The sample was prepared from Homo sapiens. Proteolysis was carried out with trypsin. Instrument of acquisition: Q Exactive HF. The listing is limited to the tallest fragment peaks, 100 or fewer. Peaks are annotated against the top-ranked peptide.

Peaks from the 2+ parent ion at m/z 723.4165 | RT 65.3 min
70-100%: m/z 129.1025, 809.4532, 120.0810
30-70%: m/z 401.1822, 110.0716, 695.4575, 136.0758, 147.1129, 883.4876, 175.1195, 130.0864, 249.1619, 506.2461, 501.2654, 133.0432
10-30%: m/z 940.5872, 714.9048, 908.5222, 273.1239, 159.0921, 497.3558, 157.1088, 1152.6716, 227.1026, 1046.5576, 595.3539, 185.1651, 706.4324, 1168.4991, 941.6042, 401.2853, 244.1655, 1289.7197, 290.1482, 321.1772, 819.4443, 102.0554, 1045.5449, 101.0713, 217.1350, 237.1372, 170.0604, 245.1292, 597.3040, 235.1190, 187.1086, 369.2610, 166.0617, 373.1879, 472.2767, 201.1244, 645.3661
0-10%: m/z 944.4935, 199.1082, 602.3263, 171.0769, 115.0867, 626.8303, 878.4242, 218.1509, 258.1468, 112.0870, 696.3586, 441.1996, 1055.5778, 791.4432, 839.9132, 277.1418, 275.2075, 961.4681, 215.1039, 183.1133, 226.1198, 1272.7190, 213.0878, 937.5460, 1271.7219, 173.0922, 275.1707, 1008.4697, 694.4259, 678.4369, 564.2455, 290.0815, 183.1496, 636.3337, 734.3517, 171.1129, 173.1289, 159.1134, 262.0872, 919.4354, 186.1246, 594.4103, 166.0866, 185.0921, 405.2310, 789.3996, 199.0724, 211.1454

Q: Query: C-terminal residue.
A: Arginine (R)

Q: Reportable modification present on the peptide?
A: No, none.

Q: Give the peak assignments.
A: 175.1195 is y1+ | 401.2853 is y3+ | 940.5872 is y8+ | 1152.6716 is y10+ | 1289.7197 is y11+ | 645.3661 is y11++ | 506.2461 is b4+ | 819.4443 is b7+ | 1045.5449 is b9+ | 1271.7219 is b11+ | 157.1088 is y1-H2O+ | 1272.7190 is y11-NH3+ | 277.1418 is b2-NH3+ | 714.9048 is prec-NH3++ | 102.0554 is immonium E | 110.0716 is immonium H | 112.0870 is immonium R-NH3

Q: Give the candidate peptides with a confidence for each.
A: RHPDLSIPELLR
Confidence: 99%

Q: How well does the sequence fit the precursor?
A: From the calculated m/z, 723.4148, an error of +2.4 ppm follows.